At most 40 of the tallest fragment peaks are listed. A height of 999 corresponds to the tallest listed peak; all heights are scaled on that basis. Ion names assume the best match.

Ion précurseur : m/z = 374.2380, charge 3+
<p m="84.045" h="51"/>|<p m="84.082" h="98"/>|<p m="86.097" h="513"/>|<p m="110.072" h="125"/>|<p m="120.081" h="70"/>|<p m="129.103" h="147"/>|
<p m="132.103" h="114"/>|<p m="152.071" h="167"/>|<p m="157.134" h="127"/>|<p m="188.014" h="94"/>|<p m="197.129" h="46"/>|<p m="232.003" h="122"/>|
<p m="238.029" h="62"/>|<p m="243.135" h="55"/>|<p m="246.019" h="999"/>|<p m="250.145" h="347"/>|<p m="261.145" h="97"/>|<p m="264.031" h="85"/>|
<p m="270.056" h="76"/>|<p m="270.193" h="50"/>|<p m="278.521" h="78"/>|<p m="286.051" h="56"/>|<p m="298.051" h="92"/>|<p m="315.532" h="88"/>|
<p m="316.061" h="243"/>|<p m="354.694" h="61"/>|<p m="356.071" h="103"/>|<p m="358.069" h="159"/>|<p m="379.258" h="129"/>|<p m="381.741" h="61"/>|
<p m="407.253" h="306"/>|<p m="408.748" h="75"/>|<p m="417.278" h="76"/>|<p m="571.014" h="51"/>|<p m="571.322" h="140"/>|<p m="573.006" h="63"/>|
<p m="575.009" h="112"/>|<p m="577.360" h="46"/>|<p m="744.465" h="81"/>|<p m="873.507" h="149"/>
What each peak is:
84.045 imm Q-NH3
84.082 imm K-NH3
86.097 imm L/I
110.072 imm H
132.103 y1
243.135 y2-NH3
270.193 b2
379.258 a3
381.741 b7++
407.253 b3
577.360 b5
744.465 b7-H2O
First choice: RLHIGKGVQL (99%)
Elemental formula: C50H89N17O12; Calculated monoisotopic mass: 1119.6877 Da; Intensity explained: 29%; Backbone bonds with an ion: 5 of 9; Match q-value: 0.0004; Neutral mass: 1119.692 Da

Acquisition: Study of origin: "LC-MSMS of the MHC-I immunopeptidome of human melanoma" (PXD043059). The sample was prepared from Homo sapiens. Sample details: extract: MHC class I immunoprecipitated peptides. Undigested sample; no protease applied. Run on orbitrap.